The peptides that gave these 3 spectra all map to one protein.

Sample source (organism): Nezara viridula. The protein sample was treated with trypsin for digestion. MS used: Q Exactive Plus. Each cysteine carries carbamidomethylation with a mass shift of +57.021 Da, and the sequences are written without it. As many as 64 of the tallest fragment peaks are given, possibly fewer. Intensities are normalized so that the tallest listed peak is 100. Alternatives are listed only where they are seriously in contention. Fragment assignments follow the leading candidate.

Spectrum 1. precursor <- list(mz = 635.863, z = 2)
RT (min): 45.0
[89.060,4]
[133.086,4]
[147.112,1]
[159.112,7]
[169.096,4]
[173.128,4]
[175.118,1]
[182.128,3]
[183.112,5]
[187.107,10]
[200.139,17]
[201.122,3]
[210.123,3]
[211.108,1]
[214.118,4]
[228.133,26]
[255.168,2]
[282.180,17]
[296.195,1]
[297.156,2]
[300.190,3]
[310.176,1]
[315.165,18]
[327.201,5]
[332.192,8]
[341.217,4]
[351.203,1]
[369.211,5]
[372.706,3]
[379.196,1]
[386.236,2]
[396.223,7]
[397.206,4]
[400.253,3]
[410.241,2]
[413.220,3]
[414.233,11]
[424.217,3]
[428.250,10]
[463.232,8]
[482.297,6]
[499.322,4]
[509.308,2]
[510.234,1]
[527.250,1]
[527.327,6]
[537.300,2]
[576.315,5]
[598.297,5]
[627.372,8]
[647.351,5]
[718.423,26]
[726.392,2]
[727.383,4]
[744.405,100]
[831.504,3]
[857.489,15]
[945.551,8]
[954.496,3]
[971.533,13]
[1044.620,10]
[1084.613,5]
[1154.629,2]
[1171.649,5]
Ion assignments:
744.405: y7+
315.165: y3-NH3+
282.180: b3-H2O+
200.139: y2-H2O+
857.489: y8+
971.533: y9+
414.233: b4+
187.107: b2+
428.250: SLNL internal
332.192: y3+
463.232: y4+
159.112: a2+
396.223: b4-H2O+
647.351: y6+
576.315: y5+
598.297: PALMNA internal
1084.613: y10+
1171.649: y11+
341.217: LNL internal
397.206: b4-NH3+
727.383: y7-NH3+
169.096: b2-H2O+
201.122: y2-NH3+
372.706: y7++
413.220: PALM internal
954.496: y9-NH3+
300.190: b3+
509.308: b5-H2O+
386.236: a4+
1154.629: y11-NH3+
147.112: y1+
First choice: VSLNLPALMNAK
Probability correct: 99%
Further peaks fit a co-eluting peptide: QVVNIPSFIVR (2+), giving y1+ 175.118, b2+ 228.133, b3+ 327.201, y6+ 718.423, y7+ 831.504, y8+ 945.551, y9+ 1044.620

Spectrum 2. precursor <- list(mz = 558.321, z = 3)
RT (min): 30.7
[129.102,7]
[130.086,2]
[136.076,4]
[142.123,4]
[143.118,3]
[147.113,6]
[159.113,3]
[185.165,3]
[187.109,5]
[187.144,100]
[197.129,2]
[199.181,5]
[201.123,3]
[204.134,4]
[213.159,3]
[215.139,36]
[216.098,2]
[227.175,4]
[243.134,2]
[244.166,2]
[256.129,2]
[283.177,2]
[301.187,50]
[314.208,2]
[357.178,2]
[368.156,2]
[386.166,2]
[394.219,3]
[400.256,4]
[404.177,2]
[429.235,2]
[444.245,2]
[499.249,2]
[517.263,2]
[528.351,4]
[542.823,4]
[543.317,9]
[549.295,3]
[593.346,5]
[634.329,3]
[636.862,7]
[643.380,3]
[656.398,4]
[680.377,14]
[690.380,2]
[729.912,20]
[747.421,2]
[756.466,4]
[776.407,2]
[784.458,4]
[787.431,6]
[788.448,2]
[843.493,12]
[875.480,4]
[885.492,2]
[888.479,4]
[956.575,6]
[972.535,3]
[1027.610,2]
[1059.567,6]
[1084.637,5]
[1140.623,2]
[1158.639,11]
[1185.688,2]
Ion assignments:
187.144: a2+
301.187: y3+
215.139: b2+
729.912: y15++
680.377: y14++
843.493: y8+
129.102: y1-H2O+
636.862: y13++
147.113: y1+
956.575: y9+
187.109: y2-NH3+
1084.637: y11+
593.346: y12++
204.134: y2+
756.466: y7+
400.256: y4+
528.351: y5+
542.823: y11++
185.165: IV-CO internal
643.380: y6+
213.159: IV internal
201.123: LS internal
283.177: y3-H2O+
130.086: y1-NH3+
314.208: b3+
444.245: SLDK internal
197.129: b2-H2O+
1185.688: y12+
1027.610: y10+
429.235: LSLD internal
First choice: TIVSSTGALSLDKVPGK
Probability correct: 99%

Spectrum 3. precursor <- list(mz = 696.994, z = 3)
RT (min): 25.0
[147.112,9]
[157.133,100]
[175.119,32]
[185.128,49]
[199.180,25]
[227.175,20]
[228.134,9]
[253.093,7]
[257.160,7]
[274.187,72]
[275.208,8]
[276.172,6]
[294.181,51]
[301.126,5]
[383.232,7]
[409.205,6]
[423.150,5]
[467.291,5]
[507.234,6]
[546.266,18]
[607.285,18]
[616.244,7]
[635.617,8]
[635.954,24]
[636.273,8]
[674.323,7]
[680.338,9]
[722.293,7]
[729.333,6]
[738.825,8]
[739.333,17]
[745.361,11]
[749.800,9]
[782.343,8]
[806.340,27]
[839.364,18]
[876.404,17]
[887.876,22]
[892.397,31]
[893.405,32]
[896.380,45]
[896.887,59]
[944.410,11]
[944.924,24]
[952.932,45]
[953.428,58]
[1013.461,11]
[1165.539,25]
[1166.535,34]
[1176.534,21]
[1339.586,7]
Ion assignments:
157.133: a2+
896.887: y14++ iso1
953.428: y15++ iso1
294.181: y2+
185.128: b2+
952.932: y15++
896.380: y14++
199.180: LL-CO internal
887.876: y14-NH3++
1176.534: y9+
227.175: LL internal
839.364: y13++
546.266: y4+
607.285: b10++
876.404: y7+
944.410: y15-NH3++
1013.461: y8+
745.361: y6+
147.112: y1+
228.134: LN internal
782.343: y12++
738.825: y11++
635.617: y15+++
674.323: y5+
253.093: HD internal
1339.586: y10+
507.234: y8++
409.205: y3+
276.172: y2-H2O+
First choice: ALLNNSHYYHMAQHDFK
Probability correct: 99%

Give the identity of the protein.
Dihydrolipoyl dehydrogenase (NEZAVI_LOCUS5887, A0A9P0H571).

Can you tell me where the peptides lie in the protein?
ALLNNSHYYHMAQHDFK (94-110), VSLNLPALMNAK (119-130), TIVSSTGALSLDKVPGK (202-218).

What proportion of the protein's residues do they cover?
That is 46 of 513 residues, so 9%.